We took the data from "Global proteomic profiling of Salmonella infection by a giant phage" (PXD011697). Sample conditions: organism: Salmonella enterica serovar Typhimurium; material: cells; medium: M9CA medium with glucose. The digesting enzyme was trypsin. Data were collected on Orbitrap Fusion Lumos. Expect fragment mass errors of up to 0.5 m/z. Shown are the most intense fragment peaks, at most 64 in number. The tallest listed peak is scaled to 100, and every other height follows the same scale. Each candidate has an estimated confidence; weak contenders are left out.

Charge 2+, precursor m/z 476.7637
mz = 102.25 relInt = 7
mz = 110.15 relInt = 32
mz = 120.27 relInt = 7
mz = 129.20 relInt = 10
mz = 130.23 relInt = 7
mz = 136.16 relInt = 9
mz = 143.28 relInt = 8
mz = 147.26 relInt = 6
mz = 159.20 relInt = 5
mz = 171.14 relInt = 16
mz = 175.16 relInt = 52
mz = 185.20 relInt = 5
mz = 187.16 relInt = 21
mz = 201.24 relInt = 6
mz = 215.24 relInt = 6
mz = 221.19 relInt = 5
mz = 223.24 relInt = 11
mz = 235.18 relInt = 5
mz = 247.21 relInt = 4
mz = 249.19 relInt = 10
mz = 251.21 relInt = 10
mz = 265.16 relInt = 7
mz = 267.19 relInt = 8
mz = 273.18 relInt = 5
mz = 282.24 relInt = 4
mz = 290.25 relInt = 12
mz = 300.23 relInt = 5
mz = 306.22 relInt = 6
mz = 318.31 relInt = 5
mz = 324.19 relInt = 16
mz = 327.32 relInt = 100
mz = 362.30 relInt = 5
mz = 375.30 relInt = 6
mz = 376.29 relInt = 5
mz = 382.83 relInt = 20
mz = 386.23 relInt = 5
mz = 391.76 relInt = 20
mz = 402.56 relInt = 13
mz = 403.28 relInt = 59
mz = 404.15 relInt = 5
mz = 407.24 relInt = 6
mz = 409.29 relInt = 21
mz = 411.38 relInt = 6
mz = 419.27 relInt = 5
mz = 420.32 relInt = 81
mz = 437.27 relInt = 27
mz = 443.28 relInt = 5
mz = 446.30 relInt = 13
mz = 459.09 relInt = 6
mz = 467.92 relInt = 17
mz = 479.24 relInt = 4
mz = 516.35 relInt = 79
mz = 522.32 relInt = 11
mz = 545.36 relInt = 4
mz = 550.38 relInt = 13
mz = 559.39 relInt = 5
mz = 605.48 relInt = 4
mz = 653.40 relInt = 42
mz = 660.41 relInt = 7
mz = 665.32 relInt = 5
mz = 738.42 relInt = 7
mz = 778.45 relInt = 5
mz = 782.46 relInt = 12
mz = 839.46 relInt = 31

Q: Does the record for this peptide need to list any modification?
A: Negative.

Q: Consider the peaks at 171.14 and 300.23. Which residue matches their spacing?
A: With a residue mass of 129.04, glutamate (E) matches the gap of 129.09.

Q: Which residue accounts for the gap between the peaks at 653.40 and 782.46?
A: The difference is 129.06, which corresponds to glutamate (E), residue mass 129.04.

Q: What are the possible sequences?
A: LGEHILDR (prob. 99%)

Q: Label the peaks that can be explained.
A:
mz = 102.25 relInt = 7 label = unassigned
mz = 110.15 relInt = 32 label = imm(H)
mz = 120.27 relInt = 7 label = unassigned
mz = 129.20 relInt = 10 label = unassigned
mz = 130.23 relInt = 7 label = unassigned
mz = 136.16 relInt = 9 label = unassigned
mz = 143.28 relInt = 8 label = a2
mz = 147.26 relInt = 6 label = unassigned
mz = 159.20 relInt = 5 label = unassigned
mz = 171.14 relInt = 16 label = b2
mz = 175.16 relInt = 52 label = y1
mz = 185.20 relInt = 5 label = unassigned
mz = 187.16 relInt = 21 label = unassigned
mz = 201.24 relInt = 6 label = unassigned
mz = 215.24 relInt = 6 label = unassigned
mz = 221.19 relInt = 5 label = unassigned
mz = 223.24 relInt = 11 label = unassigned
mz = 235.18 relInt = 5 label = unassigned
mz = 247.21 relInt = 4 label = unassigned
mz = 249.19 relInt = 10 label = unassigned
mz = 251.21 relInt = 10 label = unassigned
mz = 265.16 relInt = 7 label = unassigned
mz = 267.19 relInt = 8 label = unassigned
mz = 273.18 relInt = 5 label = y2-NH3
mz = 282.24 relInt = 4 label = b3-H2O
mz = 290.25 relInt = 12 label = y2
mz = 300.23 relInt = 5 label = b3
mz = 306.22 relInt = 6 label = unassigned
mz = 318.31 relInt = 5 label = unassigned
mz = 324.19 relInt = 16 label = unassigned
mz = 327.32 relInt = 100 label = y5++
mz = 362.30 relInt = 5 label = unassigned
mz = 375.30 relInt = 6 label = unassigned
mz = 376.29 relInt = 5 label = unassigned
mz = 382.83 relInt = 20 label = y6-H2O++
mz = 386.23 relInt = 5 label = y3-NH3
mz = 391.76 relInt = 20 label = y6++
mz = 402.56 relInt = 13 label = unassigned
mz = 403.28 relInt = 59 label = y3
mz = 404.15 relInt = 5 label = y3 M+1
mz = 407.24 relInt = 6 label = unassigned
mz = 409.29 relInt = 21 label = a4
mz = 411.38 relInt = 6 label = unassigned
mz = 419.27 relInt = 5 label = b4-H2O
mz = 420.32 relInt = 81 label = y7++
mz = 437.27 relInt = 27 label = b4
mz = 443.28 relInt = 5 label = unassigned
mz = 446.30 relInt = 13 label = unassigned
mz = 459.09 relInt = 6 label = unassigned
mz = 467.92 relInt = 17 label = precursor-H2O++
mz = 479.24 relInt = 4 label = unassigned
mz = 516.35 relInt = 79 label = y4
mz = 522.32 relInt = 11 label = a5
mz = 545.36 relInt = 4 label = unassigned
mz = 550.38 relInt = 13 label = b5
mz = 559.39 relInt = 5 label = unassigned
mz = 605.48 relInt = 4 label = unassigned
mz = 653.40 relInt = 42 label = y5
mz = 660.41 relInt = 7 label = unassigned
mz = 665.32 relInt = 5 label = unassigned
mz = 738.42 relInt = 7 label = unassigned
mz = 778.45 relInt = 5 label = b7
mz = 782.46 relInt = 12 label = y6
mz = 839.46 relInt = 31 label = y7

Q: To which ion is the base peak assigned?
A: The ion y5++ gives the peak at m/z 327.32; it corresponds to the last 5 residues (HILDR), charge 2+.

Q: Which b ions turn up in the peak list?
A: b2, b3, b4, b5 and b7.

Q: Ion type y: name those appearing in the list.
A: y1, y2, y3, y4, y5, y6 and y7.